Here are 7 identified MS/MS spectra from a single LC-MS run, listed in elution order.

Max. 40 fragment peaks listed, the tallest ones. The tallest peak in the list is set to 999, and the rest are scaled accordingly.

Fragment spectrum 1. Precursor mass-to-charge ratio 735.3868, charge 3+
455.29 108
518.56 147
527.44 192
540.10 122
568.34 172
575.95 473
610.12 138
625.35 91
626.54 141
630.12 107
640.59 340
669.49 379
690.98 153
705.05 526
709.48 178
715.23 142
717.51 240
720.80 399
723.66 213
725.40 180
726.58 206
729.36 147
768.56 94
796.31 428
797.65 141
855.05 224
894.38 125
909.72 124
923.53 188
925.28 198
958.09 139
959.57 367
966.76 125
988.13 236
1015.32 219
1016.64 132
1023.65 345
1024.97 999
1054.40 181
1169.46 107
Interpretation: (+229.16)-GPALTPIRDEEWGGHSPR
Confidence: 99%
Mass error: +2.2 ppm; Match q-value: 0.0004; Taxon: Homo sapiens; Residues whose order the peaks leave open: P2-A3, P6-R8, W12-G14, S16-P17
Peak identities: b3 (455.29), b8++ or y9-H2O++ (518.56), b4 (568.34), b9++ (575.95), b10++ (640.59), b5 (669.49), b11++ (705.05), precursor-H2O+++ (729.36), y13++ (768.56), y7 (796.31), b14++ (855.05), b15++ (923.53), y8 (925.28), b16-H2O++ (958.09), y17++ (959.57), b17++ (1015.32), y9 (1054.40), y10 (1169.46)

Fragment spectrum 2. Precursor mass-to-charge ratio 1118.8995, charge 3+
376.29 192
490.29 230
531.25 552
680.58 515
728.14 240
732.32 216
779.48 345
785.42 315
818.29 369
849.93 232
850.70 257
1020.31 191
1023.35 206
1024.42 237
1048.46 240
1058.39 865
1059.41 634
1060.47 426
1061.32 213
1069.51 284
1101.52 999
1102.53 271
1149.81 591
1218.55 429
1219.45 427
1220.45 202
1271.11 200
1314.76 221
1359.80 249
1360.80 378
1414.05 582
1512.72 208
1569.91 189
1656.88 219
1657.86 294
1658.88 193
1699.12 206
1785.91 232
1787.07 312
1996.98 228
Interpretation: (+229.16)-DAVNQMAVC(+57.02)PGNAVEPLPSNSENLQNK(+229.16)
Confidence: 90%
Mass error: +0.5 ppm; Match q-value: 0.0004; Taxon: Homo sapiens; Residues whose order the peaks leave open: D1-V8, G11-A13, P16-L17, P18-N20, S21-Q25
Peak identities: y1 (376.29), y2 (490.29), y7++ (531.25), y10++ (680.58), b13++ (779.48), y12++ (785.42), y13++ (849.93), y17++ (1020.31), b8 (1058.39), b8 isotope (1059.41), y18++ (1069.51), b9 (1218.55), y10 (1359.80), y12 (1569.91), b14 (1656.88), y13 (1699.12), b15 (1785.91), b15 isotope (1787.07)

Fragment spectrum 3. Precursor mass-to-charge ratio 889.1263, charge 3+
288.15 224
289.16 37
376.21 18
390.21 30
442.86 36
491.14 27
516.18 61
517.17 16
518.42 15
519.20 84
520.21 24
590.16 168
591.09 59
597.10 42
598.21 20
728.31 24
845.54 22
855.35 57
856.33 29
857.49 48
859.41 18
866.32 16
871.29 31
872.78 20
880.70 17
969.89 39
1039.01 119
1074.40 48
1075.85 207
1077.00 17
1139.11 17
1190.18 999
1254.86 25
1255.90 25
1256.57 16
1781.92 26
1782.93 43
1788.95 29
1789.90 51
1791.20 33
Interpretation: (+229.16)-C(+57.02)EAPPAPNLLLTC(+57.02)DRPDLDLR
Confidence: 90%
Mass error: +0.2 ppm; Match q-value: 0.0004; Taxon: Homo sapiens; Residues whose order the peaks leave open: P4-A6, N8-D14, P16-D17, L18-D19, L20-R21
Peak identities: y2 (288.15), b1 (390.21), y7++ (442.86), a2 (491.14), y4 (516.18), y4 isotope (517.17), b2 (519.20), b2 isotope (520.21), b3 (590.16), b3 isotope (591.09), y6 (728.31), b6 (855.35), b6 isotope (856.33), y14++ (857.49), b15++ (969.89), y18++ (1039.01), y19++ (1074.40), b17++ (1075.85), b14 (1781.92)

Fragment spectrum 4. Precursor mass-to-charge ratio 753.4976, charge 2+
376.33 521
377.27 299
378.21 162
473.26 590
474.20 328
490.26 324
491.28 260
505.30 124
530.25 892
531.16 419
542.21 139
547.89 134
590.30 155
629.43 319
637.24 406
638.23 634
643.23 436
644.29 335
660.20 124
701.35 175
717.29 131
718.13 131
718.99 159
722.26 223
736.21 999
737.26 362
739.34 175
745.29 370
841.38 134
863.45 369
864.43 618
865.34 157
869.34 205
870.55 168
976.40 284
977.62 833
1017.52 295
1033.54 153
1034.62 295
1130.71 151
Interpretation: (+229.16)-FLFILLGPK(+229.16)
Confidence: 99%
Mass error: +1.3 ppm; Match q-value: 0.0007; Taxon: Homo sapiens; Residues whose order the peaks leave open: F1-L2
Peak identities: y1 (376.33), y2 (473.26), b2 (490.26), y3 (530.25), y3 isotope (531.16), b3 (637.24), y4 (643.23), y5-NH3 (739.34), b5 (863.45), y6 (869.34), b6 (976.40), b7 (1033.54), b8 (1130.71)

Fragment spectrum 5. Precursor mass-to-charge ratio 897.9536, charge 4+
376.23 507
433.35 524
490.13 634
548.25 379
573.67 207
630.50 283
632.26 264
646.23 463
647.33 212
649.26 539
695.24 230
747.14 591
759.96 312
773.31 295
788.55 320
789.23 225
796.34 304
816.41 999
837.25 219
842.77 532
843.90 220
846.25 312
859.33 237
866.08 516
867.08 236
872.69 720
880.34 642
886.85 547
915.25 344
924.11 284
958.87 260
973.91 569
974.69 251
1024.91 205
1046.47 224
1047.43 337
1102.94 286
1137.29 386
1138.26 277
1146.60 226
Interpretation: (+229.16)-AFGAAGETIVIEELLDGEEVSC(+57.02)LC(+57.02)FTDGK(+229.16)
Confidence: 90%
Mass error: +2.0 ppm; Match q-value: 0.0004; Taxon: Homo sapiens; Residues whose order the peaks leave open: A1-I9, E12-L14, D16-G17, E19-V20, S21-C24
Peak identities: y1 (376.23), y2 (433.35), y3 (548.25), b11++ (630.50), y4-NH3 (632.26), y4 (649.26), y11++ (773.31), y5 (796.34), b14++ (816.41), y12++ (837.25), b15++ (872.69), b17++ (958.87), b9 (1047.43), b20++ (1137.29), b10 (1146.60)

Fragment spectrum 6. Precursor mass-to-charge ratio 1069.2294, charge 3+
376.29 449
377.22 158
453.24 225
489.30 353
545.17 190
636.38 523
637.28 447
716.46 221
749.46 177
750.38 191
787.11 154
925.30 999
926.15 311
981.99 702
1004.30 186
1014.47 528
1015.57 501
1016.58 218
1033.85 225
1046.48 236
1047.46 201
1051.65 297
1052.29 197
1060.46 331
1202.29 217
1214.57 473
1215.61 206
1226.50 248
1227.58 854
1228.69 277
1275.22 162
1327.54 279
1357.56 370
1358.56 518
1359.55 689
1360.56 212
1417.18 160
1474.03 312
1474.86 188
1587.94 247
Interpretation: (+42.01)-M(+15.99)QQVLENLTELPSSTGAEEIDLIFLK(+229.16)
Confidence: 90%
Mass error: -0.5 ppm; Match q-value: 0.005; Taxon: Homo sapiens; Residues whose order the peaks leave open: M1-V4, L5-L8, P12-L22
Peak identities: y1 (376.29), y1 isotope (377.22), y2 (489.30), b4 (545.17), y3 (636.38), y4 (749.46), y15++ (925.30), y16++ (981.99), b8 (1014.47), y17++ (1046.48), b10-H2O (1226.50), b11 (1357.56), b24++ (1359.55)

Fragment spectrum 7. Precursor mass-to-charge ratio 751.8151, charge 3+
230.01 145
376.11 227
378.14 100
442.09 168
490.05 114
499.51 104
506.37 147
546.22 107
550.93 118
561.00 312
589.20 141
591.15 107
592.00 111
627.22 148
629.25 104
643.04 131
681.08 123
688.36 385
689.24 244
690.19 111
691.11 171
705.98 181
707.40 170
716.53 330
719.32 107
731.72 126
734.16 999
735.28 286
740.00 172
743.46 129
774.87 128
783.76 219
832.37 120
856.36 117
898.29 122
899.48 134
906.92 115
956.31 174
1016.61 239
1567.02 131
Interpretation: (+229.16)-LVFVPLLLLC(+57.02)NIK(+229.16)PR
Confidence: 99%
Mass error: +1.0 ppm; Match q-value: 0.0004; Taxon: Homo sapiens; Residues whose order the peaks leave open: P5-L6, N11-I12, K13-R15
Peak identities: b2 (442.09), b7++ (506.37), a3 (561.00), b3 (589.20), y3 (629.25), b4 (688.36), y11++ (783.76), y5 (856.36), b6 (898.29), y13++ (906.92), y14++ (956.31), y6 (1016.61)

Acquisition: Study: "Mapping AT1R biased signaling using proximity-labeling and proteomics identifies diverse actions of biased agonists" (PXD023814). Biological source: Homo sapiens. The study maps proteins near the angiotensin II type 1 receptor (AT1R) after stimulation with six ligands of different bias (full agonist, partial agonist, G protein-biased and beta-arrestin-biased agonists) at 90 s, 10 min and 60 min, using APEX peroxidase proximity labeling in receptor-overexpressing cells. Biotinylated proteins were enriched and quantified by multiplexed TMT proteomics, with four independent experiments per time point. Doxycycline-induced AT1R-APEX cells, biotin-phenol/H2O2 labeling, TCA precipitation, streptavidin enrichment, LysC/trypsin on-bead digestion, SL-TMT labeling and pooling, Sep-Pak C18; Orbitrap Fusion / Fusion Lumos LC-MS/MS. Conditions of this sample: material: cells (streptavidin-enriched proximity-labeled proteins); genotype: doxycycline-inducible AT1R-APEX overexpression; extract: biotin-streptavidin enrichment; method: TMT multiplexed labeling, Orbitrap. The digest was prepared with trypsin. Fragmentation technique: CID. MS2 resolution: low (0.5 m/z tolerance).